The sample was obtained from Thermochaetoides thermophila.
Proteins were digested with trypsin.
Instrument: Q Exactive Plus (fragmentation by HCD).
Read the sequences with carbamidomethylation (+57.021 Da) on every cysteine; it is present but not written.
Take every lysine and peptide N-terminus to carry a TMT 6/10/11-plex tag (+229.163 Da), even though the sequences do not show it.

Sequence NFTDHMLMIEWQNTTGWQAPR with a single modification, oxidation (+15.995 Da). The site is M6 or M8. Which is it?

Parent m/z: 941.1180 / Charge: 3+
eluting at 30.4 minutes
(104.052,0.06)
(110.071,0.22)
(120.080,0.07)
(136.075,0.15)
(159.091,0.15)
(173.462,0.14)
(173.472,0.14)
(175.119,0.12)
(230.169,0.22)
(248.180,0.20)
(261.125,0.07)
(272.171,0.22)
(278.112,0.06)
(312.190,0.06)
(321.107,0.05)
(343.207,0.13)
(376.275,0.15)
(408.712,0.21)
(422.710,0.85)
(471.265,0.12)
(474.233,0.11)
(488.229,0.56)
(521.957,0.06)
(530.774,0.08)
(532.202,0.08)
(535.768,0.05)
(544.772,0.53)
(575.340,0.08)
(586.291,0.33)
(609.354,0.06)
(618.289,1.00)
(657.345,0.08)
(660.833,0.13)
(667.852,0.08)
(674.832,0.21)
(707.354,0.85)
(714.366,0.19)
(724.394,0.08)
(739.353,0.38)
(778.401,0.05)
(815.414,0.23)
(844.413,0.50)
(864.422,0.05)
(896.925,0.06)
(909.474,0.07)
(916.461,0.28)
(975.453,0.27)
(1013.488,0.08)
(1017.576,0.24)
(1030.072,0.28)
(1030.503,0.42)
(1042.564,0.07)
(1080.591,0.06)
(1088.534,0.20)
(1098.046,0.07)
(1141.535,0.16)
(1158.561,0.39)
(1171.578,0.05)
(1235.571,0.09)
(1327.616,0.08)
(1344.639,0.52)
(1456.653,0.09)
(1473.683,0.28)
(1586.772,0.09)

Localization to M8 is in line with b6²⁺ at 488.229, b7²⁺ at 544.772 and b6 at 975.453; localization to M6 is not. The site is M8, and the peptide is written NFTDHMLM[Oxidation]IEWQNTTGWQAPR.

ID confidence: 99%
Ions assigned: b8²⁺ at 618.289, b5²⁺ at 422.710, b4 at 707.354, b6²⁺ at 488.229, b7²⁺ at 544.772, y11 at 1344.639, b5 at 844.413, y9 at 1030.503, y10 at 1158.561, b10²⁺ at 739.353, y8 at 916.461, y12 at 1473.683, b6 at 975.453, y7 at 815.414, Imm-H at 110.071, whole tag at 230.169, y2 at 272.171, b9²⁺ at 674.832, b7 at 1088.534, y6 at 714.366, y10-NH3 at 1141.535, Imm-W at 159.091, y3 at 343.207, y4 at 471.265, y1 at 175.119, b8 at 1235.571, y12-NH3 at 1456.653, y13 at 1586.772, y5 at 657.345, y11-NH3 at 1327.616, int. LM[Oxidation] at 261.125, Imm-F at 120.080, Imm-M at 104.052, b8-CH4SO at 1171.578, b7-H2O²⁺ at 535.768